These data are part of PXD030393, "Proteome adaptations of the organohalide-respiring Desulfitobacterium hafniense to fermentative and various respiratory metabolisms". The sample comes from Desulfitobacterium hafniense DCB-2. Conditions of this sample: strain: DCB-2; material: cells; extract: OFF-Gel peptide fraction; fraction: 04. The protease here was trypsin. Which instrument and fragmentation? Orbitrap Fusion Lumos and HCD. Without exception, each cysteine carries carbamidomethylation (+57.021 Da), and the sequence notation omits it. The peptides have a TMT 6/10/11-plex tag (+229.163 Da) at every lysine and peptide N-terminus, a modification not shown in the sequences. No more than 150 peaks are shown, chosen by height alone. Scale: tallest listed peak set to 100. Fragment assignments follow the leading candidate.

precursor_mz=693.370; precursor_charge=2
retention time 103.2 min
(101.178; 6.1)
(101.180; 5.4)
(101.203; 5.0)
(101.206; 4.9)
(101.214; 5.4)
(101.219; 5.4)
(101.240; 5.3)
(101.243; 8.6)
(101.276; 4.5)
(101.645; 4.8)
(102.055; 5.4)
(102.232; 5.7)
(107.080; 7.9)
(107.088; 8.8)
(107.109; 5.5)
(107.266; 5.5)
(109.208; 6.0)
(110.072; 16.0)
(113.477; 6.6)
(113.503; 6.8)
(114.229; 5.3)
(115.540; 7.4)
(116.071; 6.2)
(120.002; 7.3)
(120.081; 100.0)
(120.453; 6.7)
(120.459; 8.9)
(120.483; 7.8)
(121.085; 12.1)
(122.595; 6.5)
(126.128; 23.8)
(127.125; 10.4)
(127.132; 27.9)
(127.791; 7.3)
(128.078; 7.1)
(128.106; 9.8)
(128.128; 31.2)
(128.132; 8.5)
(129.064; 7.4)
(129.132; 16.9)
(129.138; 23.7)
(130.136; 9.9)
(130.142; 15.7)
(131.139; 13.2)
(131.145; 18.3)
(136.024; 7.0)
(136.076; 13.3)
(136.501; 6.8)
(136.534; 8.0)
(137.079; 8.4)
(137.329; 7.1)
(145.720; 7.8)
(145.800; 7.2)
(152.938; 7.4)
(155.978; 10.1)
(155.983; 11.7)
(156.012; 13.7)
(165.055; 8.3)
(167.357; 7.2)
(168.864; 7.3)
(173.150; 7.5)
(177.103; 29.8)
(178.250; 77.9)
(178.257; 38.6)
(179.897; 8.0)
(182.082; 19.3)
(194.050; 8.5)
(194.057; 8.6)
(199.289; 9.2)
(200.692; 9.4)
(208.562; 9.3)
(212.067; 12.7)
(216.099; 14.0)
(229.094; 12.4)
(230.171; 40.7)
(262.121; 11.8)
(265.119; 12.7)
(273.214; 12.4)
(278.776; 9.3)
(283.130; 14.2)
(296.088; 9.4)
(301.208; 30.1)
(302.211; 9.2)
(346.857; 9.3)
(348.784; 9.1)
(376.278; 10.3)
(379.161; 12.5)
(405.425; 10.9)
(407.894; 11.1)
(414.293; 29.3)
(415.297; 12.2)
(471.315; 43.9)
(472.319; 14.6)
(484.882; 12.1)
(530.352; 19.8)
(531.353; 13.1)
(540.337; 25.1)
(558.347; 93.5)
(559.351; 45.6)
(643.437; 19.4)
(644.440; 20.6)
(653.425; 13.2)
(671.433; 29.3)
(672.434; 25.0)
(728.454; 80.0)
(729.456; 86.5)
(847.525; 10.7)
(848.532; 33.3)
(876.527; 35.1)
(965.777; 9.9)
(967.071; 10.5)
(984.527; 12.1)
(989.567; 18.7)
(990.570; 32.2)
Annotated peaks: 120.081 imm(F), 126.128 tag reporter, 127.125 tag reporter, 127.132 tag reporter, 128.128 tag reporter, 128.132 tag reporter, 129.132 tag reporter, 129.138 tag reporter, 130.136 tag reporter, 130.142 tag reporter, 131.139 tag reporter, 131.145 tag reporter, 136.076 imm(Y), 182.082 y1, 230.171 tag ion, 265.119 y2-H2O, 273.214 a1, 283.130 y2, 301.208 b1, 302.211 b1 M+1, 379.161 y3-H2O, 414.293 b2, 415.297 b2 M+1, 471.315 b3, 472.319 b3 M+1, 530.352 a4, 531.353 a4 M+1, 540.337 b4-H2O, 558.347 b4, 559.351 b4 M+1, 643.437 a5, 653.425 b5-H2O, 671.433 b5, 672.434 b5 M+1, 728.454 b6, 989.567 b8
Sequence: ALGSLGFNNTY
Assignment confidence: secure
Alternatives: none
PTMs: only the fixed ones; Elemental formula: C60[13C]4H97N14[15N]O19; Share of listed intensity explained: 50%; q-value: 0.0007; Protein match: Substrate-binding region of ABC-type glycine betaine transport system (Dhaf_2802, B8FXA7); Residues: 141-151; Termini: one end was not made by the enzyme